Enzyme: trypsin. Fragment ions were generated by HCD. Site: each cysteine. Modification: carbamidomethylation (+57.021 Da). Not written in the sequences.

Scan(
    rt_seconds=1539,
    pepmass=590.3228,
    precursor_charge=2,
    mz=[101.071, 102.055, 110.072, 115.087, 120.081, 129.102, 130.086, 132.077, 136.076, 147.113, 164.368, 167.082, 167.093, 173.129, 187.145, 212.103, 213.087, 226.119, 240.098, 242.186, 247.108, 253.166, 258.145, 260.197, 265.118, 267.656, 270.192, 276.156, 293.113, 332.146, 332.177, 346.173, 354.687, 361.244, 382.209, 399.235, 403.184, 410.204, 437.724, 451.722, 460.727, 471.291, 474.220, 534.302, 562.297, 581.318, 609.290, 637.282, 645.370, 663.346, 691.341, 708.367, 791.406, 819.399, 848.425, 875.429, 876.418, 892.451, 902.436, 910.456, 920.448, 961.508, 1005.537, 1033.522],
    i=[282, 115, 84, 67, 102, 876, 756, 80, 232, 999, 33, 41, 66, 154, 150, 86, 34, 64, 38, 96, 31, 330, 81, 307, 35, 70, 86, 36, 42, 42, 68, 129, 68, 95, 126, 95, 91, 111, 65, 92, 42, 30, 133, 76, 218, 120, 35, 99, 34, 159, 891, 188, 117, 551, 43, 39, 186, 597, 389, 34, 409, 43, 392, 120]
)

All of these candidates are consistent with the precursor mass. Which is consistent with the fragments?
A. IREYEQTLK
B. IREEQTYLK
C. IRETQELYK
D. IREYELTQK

IREYEQTLK (A).

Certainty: near certain, 99%
Fragment annotation:
- immonium Q, 101.071
- immonium E, 102.055
- y1-18, 129.102
- y1-17, 130.086
- immonium Y, 136.076
- y1, 147.113
- y2-18, 242.186
- b2-17, 253.166
- y2, 260.197
- int EY-28, 265.118
- b2, 270.192
- int EY, 293.113
- b5^2, 346.173
- y3, 361.244
- b3-17, 382.209
- b3, 399.235
- b6^2, 410.204
- b7-18^2, 451.722
- b7^2, 460.727
- y4-18, 471.291
- a4, 534.302
- b4, 562.297
- prec-18^2, 581.318
- a5, 663.346
- b5, 691.341
- a6, 791.406
- b6, 819.399
- a7, 892.451
- b7-18, 902.436
- y7, 910.456
- b7, 920.448
- a8, 1005.537
- b8, 1033.522